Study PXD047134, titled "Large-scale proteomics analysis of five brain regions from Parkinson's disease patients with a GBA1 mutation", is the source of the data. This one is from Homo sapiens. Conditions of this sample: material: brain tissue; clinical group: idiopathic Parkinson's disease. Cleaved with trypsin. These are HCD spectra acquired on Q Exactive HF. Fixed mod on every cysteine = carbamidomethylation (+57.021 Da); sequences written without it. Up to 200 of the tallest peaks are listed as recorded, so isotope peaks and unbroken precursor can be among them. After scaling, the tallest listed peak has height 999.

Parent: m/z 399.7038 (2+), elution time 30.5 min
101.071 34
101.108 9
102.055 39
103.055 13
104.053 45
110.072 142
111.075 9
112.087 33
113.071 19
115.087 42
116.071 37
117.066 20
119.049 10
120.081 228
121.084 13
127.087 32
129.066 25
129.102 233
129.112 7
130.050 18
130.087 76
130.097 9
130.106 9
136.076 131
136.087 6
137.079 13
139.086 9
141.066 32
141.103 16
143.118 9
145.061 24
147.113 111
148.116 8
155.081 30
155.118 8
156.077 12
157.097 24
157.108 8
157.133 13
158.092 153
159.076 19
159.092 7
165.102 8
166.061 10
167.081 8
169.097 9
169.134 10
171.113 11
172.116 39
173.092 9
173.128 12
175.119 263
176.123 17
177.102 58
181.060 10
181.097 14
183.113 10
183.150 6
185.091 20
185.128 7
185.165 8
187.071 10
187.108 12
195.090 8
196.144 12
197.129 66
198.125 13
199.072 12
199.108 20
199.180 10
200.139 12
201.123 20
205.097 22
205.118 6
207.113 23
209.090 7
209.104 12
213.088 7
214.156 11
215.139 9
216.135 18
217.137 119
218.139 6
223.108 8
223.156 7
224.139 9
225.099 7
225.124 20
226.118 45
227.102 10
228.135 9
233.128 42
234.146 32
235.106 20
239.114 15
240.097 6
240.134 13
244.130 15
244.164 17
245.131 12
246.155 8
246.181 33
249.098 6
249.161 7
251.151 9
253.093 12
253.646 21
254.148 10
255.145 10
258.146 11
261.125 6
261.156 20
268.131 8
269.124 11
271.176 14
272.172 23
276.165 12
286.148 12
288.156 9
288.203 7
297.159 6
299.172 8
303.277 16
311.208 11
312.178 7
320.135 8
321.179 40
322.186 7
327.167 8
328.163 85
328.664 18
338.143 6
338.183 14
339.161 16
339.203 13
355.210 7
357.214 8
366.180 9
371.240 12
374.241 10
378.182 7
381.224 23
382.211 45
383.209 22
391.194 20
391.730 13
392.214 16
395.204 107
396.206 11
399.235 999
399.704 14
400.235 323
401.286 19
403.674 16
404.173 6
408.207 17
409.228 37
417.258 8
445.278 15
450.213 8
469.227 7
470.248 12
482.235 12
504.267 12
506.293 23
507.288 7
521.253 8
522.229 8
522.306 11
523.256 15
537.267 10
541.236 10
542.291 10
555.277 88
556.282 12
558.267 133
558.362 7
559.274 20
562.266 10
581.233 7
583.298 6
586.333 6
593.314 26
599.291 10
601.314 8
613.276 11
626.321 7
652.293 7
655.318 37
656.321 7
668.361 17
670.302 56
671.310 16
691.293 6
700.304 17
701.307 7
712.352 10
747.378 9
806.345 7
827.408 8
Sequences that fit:
  KDFSSSK (secure, 99%)
PTMs: none
Formula: C34H55N9O13
Theoretical neutral mass: 797.3919 Da
Share of listed intensity explained: 18%
Bond coverage: 6 of 6
Protein: Syntaxin-binding protein 1 (STXBP1, P61764)
Protein's organism: Homo sapiens
Peaks accounted for: y1-18 = 129.102 | Imm-F = 120.081 | y1 = 147.113 | y5 = 555.277 | y1-17 = 130.087 | y6 = 670.302 | b2-18 = 226.118 | y3 = 321.179 | y2 = 234.146 | b3 = 391.194 | a2 = 216.135 | y4 = 408.207 | y6 M+1 = 671.310 | b2 = 244.130 | precursor^2+ = 399.704 | Imm-F M+1 = 121.084 | y5 M+1 = 556.282 | y5-18 = 537.267 | b2-17 = 227.102 | a1 = 101.108 | y1 M+1 = 148.116 | b6 = 652.293